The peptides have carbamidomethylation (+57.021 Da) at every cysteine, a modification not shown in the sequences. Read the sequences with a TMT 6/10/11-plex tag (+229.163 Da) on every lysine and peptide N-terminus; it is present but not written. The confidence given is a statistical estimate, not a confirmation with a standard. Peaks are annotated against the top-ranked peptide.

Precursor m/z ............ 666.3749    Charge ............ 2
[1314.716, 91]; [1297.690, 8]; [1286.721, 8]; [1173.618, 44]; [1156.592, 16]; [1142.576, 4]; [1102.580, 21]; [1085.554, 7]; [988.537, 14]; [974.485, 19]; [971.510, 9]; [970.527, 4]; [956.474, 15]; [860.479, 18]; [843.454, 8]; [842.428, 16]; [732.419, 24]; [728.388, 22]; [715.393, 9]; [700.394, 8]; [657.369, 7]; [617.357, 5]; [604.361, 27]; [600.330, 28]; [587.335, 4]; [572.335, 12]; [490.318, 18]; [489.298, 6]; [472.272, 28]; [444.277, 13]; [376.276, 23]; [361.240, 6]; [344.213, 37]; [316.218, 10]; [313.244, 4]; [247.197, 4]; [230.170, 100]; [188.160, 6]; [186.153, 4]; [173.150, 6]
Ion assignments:
376.276,y1 +K
490.318,y2 +N
604.361,y3 +N
732.419,y4 +Q
860.479,y5 +Q
988.537,y6 +Q
344.213,b1 +N
472.272,b2 +Q
600.330,b3 +Q
728.388,b4 +Q
842.428,b5 +N
956.474,b6 +N
587.335,y3-NH3
715.393,y4-NH3
843.454,y5-NH3
971.510,y6-NH3
316.218,a1
444.277,a2
572.335,a3
700.394,a4
657.369,precursor-H2O(2+)
230.170,intact tag
Possible identities:
1. NQQQNNK	0.99
PTMs: only the fixed ones | Theoretical neutral mass: 1330.7359 Da | Mass error: -0.5 ppm | Intensity explained: 63% | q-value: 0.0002 | From protein: Translation initiation factor IF-2 (infB, P65133) | Observed mass: 1330.735 Da

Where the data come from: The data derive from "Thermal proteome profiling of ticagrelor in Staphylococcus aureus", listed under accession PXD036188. Derived from Staphylococcus aureus. Recorded for this sample: tmt mix: ticagrelor doses and temperatures (2D thermal proteome profiling). The protease here was trypsin. The mass spectrometer was Q Exactive.